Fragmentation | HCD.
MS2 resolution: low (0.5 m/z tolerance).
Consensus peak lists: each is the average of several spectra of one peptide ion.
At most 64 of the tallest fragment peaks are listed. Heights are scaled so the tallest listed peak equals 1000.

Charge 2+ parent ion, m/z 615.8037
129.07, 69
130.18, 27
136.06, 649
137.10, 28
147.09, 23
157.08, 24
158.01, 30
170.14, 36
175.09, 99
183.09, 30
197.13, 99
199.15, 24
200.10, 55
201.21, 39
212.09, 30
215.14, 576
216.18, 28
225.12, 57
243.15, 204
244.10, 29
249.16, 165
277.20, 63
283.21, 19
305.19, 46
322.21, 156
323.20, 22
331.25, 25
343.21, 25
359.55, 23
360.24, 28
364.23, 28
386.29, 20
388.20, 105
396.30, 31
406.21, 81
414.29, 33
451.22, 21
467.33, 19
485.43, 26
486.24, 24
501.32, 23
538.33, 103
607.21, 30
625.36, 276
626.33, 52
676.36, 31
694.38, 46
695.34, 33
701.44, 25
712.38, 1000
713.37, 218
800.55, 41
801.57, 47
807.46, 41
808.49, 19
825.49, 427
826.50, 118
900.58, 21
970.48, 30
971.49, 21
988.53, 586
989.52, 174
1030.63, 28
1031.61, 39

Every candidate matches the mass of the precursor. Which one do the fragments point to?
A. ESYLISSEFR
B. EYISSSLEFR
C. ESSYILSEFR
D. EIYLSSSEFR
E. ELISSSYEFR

D. Series b and y, matched ions: 5 for A, 5 for B, 5 for C, 10 for D and 6 for E.

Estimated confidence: near certain
Peaks accounted for: 136.06 is Imm-Y, 157.08 is y1-H2O, 175.09 is y1, 215.14 is a2, 225.12 is b2-H2O, 243.15 is b2, 305.19 is y2-NH3, 322.21 is y2, 388.20 is b3-H2O, 406.21 is b3, 451.22 is y3, 501.32 is b4-H2O, 538.33 is y4, 625.36 is y5, 626.33 is y5+i, 694.38 is y6-H2O, 712.38 is y6, 713.37 is y6+i, 807.46 is y7-H2O, 825.49 is y7, 826.50 is y7+i, 970.48 is y8-H2O, 988.53 is y8, 989.52 is y8+i